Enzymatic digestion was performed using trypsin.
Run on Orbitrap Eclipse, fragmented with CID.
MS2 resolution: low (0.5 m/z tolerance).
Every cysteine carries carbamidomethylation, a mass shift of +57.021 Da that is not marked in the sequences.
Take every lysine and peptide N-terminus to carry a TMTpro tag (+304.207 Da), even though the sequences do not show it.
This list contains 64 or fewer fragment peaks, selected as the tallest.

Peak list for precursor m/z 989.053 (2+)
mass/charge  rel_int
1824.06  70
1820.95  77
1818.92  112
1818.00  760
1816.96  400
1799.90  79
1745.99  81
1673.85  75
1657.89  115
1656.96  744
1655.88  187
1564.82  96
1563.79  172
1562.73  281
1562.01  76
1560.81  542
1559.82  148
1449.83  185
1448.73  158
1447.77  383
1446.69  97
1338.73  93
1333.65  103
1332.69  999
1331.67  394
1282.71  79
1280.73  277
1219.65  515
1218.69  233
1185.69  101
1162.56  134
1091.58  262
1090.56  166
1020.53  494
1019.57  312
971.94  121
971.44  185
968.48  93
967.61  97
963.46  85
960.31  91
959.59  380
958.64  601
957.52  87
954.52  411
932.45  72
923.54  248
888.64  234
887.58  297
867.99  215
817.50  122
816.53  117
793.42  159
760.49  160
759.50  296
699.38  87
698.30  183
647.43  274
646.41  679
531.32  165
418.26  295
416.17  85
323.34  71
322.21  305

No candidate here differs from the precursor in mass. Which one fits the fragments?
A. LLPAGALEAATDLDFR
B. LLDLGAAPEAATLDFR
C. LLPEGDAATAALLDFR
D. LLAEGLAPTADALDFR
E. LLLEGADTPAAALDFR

B - LLDLGAAPEAATLDFR.

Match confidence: very high
Assigned peaks: 322.21 is y2, 418.26 is b1, 531.32 is b2, 646.41 is b3, 647.43 is b3 M+1, 759.50 is b4, 760.49 is b4 M+1, 793.42 is y7, 816.53 is b5, 887.58 is b6, 958.64 is b7, 959.59 is b7 M+1, 1019.57 is y9, 1090.56 is y10, 1218.69 is y12, 1331.67 is y13, 1446.69 is y14, 1559.82 is y15, 1655.88 is b14